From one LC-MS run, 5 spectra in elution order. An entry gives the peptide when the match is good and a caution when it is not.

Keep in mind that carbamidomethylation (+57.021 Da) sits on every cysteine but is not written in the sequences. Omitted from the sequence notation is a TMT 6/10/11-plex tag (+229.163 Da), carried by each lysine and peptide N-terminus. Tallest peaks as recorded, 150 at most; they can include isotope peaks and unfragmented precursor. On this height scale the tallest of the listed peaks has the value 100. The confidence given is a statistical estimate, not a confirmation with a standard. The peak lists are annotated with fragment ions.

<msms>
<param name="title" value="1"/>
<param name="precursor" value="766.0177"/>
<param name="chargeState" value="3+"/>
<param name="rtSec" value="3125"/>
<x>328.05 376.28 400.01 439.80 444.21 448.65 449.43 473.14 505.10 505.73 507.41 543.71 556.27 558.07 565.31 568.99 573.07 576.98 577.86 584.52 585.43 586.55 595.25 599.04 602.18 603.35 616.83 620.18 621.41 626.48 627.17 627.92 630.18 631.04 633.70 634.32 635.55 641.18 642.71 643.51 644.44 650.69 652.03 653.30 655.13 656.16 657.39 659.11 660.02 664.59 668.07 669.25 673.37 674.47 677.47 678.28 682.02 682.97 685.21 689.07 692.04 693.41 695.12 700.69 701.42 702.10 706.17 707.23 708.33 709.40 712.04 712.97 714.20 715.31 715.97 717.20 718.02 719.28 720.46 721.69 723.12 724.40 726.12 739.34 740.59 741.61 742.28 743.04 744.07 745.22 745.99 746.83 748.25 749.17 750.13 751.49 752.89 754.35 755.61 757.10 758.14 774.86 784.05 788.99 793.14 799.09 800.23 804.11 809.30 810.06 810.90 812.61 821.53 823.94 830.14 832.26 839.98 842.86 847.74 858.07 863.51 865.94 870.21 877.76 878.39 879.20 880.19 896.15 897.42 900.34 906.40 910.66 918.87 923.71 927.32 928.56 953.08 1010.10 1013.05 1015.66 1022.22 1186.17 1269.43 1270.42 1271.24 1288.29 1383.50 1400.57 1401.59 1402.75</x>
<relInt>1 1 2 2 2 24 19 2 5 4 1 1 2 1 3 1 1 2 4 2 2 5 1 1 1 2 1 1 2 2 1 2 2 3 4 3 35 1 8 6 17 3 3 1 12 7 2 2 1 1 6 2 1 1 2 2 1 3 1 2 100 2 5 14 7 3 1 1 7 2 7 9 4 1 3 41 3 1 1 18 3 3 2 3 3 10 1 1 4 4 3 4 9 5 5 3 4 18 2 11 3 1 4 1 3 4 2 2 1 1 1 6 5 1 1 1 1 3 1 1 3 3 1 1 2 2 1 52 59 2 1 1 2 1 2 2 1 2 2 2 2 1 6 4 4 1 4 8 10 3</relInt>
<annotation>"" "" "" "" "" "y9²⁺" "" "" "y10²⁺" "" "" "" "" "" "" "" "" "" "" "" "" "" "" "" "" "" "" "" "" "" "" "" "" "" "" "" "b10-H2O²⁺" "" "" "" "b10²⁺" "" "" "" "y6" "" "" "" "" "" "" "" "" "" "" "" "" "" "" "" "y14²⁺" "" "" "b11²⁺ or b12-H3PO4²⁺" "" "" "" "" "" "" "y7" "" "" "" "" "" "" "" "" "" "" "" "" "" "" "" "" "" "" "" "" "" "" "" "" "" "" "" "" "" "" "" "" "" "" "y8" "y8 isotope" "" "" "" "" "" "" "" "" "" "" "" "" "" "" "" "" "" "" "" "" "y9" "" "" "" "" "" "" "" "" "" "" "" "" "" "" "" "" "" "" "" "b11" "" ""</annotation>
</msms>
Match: TLSQSS[Phospho]ESGTLPSGPPGHTM[Oxidation]
Estimated confidence: low
Runners-up: TLSQS[Phospho]SESGTLPSGPPGHTM[Oxidation] [very low]; TLS[Phospho]QSSESGTLPSGPPGHTM[Oxidation] [very low]; TLSQSSES[Phospho]GTLPSGPPGHTM[Oxidation] [very low]
Too few site-determining ions to place the modification firmly.
From protein: Protein NDRG2 (Ndrg2, Q9QYG0)
Species: Mus musculus

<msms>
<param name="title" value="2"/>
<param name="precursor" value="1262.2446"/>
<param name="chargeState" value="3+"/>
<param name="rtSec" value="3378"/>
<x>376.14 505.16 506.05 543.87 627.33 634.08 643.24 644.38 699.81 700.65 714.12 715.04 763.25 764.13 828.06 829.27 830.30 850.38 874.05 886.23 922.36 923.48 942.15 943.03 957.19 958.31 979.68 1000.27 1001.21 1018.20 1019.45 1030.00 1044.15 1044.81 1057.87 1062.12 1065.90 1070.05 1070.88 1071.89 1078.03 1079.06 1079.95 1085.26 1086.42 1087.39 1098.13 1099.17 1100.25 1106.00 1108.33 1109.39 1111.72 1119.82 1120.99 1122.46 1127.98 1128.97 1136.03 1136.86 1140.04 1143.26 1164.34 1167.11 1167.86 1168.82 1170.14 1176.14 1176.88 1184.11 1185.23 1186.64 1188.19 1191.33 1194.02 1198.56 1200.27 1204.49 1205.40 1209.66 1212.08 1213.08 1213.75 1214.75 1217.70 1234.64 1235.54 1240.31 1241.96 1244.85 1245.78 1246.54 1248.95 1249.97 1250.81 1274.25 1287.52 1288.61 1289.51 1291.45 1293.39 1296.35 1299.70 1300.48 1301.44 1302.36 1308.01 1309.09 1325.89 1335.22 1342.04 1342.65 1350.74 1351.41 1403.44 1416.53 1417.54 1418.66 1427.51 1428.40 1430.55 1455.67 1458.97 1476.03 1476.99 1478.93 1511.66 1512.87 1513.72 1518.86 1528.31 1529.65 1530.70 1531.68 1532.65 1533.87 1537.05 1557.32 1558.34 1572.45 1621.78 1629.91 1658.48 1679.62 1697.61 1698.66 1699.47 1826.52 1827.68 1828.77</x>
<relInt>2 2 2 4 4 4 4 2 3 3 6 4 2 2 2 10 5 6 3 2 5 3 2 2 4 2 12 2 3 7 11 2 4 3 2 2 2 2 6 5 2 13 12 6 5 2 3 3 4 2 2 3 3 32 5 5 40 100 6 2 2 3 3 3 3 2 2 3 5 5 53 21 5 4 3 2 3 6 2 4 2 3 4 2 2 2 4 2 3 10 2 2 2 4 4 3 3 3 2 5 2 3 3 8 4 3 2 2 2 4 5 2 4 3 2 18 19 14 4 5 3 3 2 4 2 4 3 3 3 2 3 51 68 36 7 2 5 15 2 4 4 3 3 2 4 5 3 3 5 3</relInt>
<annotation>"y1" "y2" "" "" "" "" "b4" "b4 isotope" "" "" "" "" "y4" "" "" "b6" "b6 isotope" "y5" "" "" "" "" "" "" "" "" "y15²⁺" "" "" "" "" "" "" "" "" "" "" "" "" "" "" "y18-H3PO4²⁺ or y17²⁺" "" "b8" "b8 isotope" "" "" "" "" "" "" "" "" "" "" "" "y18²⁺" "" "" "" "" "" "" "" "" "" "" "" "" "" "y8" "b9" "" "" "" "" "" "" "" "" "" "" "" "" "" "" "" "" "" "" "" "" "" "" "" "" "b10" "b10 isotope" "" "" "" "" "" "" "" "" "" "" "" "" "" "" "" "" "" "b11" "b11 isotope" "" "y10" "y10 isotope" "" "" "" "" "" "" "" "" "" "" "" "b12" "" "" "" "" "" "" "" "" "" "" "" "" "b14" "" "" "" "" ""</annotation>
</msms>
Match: QADVADQQTTELPAENGETENQS[Phospho]PASEEEK selected as M+1
Estimated confidence: low
Runners-up: QADVADQQTTELPAEN[Deamidated]GETENQS[Phospho]PASEEEK [low]; QADVADQQTTELPAENGETEN[Deamidated]QS[Phospho]PASEEEK [very low]
Deamidation and a 13C precursor both add about 1 Da.
From protein: Non-histone chromosomal protein HMG-14 (Hmgn1, P18608)
Species: Mus musculus

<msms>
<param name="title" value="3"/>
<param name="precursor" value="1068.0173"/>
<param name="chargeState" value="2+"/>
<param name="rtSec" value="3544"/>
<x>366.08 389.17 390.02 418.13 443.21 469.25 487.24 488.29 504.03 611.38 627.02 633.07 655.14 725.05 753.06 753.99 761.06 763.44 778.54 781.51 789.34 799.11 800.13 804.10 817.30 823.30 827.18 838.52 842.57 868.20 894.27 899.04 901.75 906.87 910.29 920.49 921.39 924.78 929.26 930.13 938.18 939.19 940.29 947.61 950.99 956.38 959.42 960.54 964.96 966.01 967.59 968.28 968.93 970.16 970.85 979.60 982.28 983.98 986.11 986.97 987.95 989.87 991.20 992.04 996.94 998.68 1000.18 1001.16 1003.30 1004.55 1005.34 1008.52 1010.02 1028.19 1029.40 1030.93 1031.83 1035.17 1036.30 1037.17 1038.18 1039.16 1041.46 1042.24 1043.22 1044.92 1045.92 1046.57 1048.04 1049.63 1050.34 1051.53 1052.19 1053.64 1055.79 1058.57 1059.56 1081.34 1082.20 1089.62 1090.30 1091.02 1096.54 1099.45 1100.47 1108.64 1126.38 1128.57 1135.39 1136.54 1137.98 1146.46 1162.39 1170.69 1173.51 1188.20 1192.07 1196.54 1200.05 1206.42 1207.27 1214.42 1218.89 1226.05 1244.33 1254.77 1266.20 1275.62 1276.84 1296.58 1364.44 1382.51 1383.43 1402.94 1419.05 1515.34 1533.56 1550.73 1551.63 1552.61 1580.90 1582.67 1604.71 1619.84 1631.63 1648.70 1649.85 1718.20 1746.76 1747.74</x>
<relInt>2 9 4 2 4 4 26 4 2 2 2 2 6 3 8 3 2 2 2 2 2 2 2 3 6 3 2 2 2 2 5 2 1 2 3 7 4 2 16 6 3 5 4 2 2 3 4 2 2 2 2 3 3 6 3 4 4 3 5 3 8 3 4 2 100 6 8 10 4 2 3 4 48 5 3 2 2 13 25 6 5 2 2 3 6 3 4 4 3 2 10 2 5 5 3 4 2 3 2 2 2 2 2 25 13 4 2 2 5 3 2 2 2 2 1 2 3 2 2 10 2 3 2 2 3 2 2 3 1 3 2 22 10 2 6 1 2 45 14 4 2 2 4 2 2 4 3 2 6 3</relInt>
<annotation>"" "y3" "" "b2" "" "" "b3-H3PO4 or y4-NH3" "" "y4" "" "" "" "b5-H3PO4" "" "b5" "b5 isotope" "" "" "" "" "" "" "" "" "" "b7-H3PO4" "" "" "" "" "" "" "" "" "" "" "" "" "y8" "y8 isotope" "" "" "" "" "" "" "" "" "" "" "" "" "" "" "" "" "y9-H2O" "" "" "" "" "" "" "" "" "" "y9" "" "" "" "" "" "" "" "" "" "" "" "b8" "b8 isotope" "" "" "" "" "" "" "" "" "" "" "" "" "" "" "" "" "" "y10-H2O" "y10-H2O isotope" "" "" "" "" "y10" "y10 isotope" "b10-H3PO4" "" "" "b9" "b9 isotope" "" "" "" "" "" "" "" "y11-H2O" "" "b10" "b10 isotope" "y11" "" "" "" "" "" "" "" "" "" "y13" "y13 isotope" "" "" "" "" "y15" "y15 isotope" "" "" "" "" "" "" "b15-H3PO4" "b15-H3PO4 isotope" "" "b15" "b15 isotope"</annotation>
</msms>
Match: STS[Phospho]PAPADVAPAQEDLRT
Estimated confidence: fairly high
Runners-up: none in contention
Monoisotopic mass: 2134.0146 Da
Precursor error: +2.5 ppm
From protein: Ras GTPase-activating protein-binding protein 1 (G3bp1, P97855)
Species: Mus musculus

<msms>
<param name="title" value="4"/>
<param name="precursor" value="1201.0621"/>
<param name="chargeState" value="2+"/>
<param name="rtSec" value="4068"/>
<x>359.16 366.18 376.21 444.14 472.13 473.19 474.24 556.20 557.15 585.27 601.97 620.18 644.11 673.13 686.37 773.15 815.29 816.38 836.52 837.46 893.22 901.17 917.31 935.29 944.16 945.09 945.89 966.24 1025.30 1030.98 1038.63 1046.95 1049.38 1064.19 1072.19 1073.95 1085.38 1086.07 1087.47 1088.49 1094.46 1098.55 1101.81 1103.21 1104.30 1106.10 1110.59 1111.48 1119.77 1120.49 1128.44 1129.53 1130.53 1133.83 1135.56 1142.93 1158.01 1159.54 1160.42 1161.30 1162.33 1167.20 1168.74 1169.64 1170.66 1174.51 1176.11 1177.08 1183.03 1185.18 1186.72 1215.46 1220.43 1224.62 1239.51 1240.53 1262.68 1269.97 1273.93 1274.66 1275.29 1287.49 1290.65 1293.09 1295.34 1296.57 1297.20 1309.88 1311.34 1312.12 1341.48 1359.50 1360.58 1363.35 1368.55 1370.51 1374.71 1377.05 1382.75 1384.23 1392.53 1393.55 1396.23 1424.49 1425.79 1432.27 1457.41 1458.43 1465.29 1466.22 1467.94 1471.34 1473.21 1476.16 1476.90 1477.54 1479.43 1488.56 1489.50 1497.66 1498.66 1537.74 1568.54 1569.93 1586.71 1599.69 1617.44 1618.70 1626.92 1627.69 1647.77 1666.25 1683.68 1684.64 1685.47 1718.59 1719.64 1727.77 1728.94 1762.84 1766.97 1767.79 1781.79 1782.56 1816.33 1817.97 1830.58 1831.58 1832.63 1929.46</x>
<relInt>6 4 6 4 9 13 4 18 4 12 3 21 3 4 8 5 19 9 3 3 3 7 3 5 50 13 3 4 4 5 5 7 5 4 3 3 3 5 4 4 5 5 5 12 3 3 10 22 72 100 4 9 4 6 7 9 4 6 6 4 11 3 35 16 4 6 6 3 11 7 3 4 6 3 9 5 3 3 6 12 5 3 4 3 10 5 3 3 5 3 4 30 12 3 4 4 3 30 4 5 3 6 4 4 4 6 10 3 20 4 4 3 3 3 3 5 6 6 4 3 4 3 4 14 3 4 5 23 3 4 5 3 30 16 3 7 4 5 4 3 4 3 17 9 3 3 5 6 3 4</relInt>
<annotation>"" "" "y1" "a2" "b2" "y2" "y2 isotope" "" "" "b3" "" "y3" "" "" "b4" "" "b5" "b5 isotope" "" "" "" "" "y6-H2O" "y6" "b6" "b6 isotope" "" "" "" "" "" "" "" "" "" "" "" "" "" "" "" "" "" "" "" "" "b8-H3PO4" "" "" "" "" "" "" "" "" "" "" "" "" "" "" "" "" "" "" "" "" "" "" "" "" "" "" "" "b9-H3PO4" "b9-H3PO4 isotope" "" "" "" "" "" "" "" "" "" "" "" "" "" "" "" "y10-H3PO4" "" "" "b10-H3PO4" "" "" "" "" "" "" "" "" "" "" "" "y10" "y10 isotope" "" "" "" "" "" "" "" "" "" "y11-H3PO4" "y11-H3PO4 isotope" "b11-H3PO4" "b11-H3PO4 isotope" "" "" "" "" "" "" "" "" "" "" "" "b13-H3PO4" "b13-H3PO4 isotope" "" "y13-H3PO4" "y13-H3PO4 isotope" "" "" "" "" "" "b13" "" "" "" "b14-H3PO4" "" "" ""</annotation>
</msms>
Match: EIITEEPS[Phospho]EEEADM[Oxidation]PK
Estimated confidence: high
Runners-up: none in contention
Monoisotopic mass: 2400.1061 Da
Precursor error: +1.5 ppm
From protein: Nucleolar RNA helicase 2 (Ddx21, Q9JIK5)
Species: Mus musculus

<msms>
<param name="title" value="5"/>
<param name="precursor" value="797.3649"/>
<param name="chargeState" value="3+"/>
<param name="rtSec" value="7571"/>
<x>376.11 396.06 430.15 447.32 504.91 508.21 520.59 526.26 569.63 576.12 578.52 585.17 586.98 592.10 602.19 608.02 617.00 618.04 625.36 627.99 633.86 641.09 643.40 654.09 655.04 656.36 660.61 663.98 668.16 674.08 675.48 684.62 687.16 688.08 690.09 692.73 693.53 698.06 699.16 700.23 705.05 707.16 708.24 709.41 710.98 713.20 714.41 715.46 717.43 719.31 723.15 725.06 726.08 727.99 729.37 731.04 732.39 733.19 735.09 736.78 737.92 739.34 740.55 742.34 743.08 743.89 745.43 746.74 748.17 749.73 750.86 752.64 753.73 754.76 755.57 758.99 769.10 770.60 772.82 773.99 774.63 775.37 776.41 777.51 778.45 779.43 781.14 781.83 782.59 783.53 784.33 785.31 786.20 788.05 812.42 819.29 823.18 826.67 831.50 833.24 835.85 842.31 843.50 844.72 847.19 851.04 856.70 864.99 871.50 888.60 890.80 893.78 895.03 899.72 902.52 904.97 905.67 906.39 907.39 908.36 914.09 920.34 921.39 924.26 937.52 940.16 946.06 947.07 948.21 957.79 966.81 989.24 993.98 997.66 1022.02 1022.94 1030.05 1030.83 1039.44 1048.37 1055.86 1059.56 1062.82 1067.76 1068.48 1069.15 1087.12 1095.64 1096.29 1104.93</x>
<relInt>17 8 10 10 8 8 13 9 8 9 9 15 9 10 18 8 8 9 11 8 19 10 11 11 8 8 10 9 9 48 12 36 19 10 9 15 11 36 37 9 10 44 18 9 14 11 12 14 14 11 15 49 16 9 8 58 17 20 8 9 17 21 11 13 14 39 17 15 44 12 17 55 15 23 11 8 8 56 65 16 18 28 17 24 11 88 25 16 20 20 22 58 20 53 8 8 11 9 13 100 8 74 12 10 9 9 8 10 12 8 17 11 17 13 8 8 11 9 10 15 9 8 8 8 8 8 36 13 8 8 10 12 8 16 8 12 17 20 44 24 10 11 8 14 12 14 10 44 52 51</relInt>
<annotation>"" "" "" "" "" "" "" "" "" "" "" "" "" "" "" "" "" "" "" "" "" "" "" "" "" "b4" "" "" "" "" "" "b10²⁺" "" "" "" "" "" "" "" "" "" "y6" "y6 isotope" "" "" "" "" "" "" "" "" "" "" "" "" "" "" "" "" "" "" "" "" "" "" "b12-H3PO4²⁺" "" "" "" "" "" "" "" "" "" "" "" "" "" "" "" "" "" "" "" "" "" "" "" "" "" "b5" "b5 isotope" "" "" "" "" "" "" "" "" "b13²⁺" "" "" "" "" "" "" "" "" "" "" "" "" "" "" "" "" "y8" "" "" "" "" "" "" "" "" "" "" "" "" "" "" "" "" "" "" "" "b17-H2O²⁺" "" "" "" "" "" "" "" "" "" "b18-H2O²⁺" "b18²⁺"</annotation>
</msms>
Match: SLPEES[Phospho]GEETDTVDPVTLY
Estimated confidence: medium
Runners-up: none in contention

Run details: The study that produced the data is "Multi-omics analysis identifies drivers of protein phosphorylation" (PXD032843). Biological source: Mus musculus. Conditions of this sample: strain: Collaborative Cross strains (mixed in multiplex); material: liver; treatment: fasted 6 hours; extract: Fe-NTA phosphopeptide enrichment; multiplexed samples: male and female mice of 58 Collaborative Cross strains plus pooled reference. Protease used: trypsin. Precursors were fragmented using CID. Fragment masses are of low resolution, good to about 0.5 m/z.